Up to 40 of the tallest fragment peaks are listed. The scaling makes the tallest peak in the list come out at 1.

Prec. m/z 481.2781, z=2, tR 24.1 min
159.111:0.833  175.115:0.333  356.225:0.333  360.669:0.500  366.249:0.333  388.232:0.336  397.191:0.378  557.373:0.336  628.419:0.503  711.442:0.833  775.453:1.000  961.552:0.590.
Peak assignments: 159.111 is a2; 388.232 is y7++; 557.373 is y5; 628.419 is y6; 775.453 is y7; 961.552 is p
Hits:
#1 SVM[Oxidation]AGVIIR [90%]
Molecular formula: C41H76N12O12S | Error: -1.0 ppm | Share of listed intensity explained: 57% | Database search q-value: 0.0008 | Measured neutral mass: 960.542 Da | Order taken from the database: S1-V2, G5-R9

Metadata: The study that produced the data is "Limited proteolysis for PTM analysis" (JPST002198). Digestion: trypsin. Acquired on TripleTOF 5600.